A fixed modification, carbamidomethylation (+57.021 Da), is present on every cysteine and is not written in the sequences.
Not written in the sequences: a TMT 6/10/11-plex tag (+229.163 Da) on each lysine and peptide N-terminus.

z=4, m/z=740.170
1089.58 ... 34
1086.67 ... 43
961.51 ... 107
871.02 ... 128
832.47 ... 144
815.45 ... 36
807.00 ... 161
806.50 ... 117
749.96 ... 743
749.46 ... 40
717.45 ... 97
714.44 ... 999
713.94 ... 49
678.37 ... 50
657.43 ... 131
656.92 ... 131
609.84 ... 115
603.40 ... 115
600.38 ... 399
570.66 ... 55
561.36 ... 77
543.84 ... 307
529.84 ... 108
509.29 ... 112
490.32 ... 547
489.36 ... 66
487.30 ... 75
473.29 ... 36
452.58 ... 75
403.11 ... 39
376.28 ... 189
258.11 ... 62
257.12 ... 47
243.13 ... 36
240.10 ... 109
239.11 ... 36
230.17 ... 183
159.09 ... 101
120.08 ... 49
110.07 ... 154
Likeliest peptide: KTPMGIILDALEQQEDNINK
Est. probability: 99%
Chemical formula: C121[13C]12H224N29[15N]3O40S | Calculated mass: 2956.6512 Da | Backbone bonds with an ion: 15 of 19 | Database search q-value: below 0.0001 | Organism: Mus musculus
Matched peaks:
* 376.28 = y1
* 490.32 = y2
* 603.40 = y3
* 717.45 = y4
* 832.47 = y5
* 961.51 = y6
* 1089.58 = y7
* 487.30 = b5++
* 1086.67 = b6
* 543.84 = b6++
* 600.38 = b7++
* 656.92 = b8++
* 714.44 = b9++
* 749.96 = b10++
* 806.50 = b11++
* 871.02 = b12++
* 473.29 = y2-NH3
* 815.45 = y5-NH3
* 240.10 = int EQ-H2O
* 243.13 = int LE
* 257.12 = int QQ
* 258.11 = int EQ
* 230.17 = cleaved tag
* 657.43 = b8++ 13C
* 807.00 = b11++ 13C

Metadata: The sample was taken from Mus musculus. Proteolytic enzyme: trypsin. The instrument was Orbitrap Exploris 240, and the fragmentation method was HCD.